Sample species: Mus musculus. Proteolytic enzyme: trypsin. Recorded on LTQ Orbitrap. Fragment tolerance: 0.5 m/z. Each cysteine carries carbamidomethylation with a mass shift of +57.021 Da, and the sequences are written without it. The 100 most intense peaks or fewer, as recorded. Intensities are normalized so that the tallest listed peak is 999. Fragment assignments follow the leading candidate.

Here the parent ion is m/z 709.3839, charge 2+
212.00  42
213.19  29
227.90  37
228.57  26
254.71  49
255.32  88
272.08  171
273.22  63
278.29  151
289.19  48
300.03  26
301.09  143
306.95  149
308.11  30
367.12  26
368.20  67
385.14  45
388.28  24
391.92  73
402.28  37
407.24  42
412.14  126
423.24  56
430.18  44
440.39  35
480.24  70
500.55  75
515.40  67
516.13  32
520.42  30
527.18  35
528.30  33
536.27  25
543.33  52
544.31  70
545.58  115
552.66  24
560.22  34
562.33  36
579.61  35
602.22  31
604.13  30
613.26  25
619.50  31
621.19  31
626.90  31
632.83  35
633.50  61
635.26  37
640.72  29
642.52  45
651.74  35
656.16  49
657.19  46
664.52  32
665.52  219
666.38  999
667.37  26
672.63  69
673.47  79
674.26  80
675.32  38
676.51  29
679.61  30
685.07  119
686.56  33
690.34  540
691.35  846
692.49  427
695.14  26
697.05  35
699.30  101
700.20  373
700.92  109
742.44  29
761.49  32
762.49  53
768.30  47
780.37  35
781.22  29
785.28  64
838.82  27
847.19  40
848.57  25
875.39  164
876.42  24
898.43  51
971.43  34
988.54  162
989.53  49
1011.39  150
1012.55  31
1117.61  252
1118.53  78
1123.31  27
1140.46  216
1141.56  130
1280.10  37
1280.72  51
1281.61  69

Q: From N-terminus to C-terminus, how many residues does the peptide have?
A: The peptide is 11 residues long.

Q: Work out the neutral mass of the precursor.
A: 1416.753 Da [(m/z − 1.00728) × 2].

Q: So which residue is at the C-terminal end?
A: Arginine (R).

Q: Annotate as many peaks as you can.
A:
278.29: y2
407.24: y3
520.42: y4
633.50: y5
761.49: y6
875.39: y7
988.54: y8
1117.61: y9
1280.72: y10
301.09: b2
430.18: b3
543.33: b4
785.28: b6
898.43: b7
1011.39: b8
1140.46: b9
412.14: b3-H2O
768.30: b6-NH3
402.28: a3
700.20: p-H2O^2
876.42: y7 iso1
989.53: y8 iso1
1012.55: b8 iso1
1118.53: y9 iso1
1141.56: b9 iso1

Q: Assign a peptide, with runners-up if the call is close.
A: HYELNQLLEPR(+6.02)
Estimated probability: 99%

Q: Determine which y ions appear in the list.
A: y2, y3, y4, y5, y6, y7, y8, y9 and y10.

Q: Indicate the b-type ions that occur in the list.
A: b2, b3, b4, b6, b7, b8 and b9.

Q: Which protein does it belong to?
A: Nuclear pore complex protein Nup98-Nup96 (Nup98, Q6PFD9), residues 1502 to 1512.

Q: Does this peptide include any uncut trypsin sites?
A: It has none.